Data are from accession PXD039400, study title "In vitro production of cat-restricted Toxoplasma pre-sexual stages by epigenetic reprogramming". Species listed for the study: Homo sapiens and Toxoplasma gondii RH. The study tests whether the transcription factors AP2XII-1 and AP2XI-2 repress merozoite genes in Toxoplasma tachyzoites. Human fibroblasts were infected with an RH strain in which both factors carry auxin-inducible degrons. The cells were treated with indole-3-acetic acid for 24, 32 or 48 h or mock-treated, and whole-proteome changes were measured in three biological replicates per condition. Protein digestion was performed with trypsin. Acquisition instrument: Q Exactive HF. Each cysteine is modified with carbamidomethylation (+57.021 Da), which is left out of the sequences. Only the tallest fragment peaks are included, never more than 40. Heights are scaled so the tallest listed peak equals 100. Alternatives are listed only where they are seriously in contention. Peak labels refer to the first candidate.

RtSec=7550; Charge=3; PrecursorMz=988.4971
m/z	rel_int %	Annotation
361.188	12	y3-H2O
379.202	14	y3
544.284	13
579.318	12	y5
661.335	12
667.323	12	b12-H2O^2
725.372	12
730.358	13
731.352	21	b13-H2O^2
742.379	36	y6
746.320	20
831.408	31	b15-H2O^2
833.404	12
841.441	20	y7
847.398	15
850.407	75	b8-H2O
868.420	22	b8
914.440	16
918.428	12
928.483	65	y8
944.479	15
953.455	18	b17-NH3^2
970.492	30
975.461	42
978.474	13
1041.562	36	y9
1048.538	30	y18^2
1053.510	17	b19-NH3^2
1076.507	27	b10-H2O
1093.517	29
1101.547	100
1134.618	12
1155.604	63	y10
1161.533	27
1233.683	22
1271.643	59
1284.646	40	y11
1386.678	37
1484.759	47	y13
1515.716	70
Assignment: EPAAQQKDPEKEQSLENLSVYTVTMK
Confidence: 90%
Modifications: none; Molecular formula: C127H207N33O46S; Mass error: +3.4 ppm; Share of listed intensity explained: 51%; Cleavages seen: 10 of 25; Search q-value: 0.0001; Observed mass: 2962.469 Da; Stretches of unproven order: E1-D8, P9-Q13, S14-L15, T22-V23, T24-K26
Apparently also in the isolation window: VFNVEDGLNPGGNVQYPR/2 at m/z 987.99, with 1101.547 (y10); 1271.643 (y12); 1386.678 (y13); 1515.716 (y14)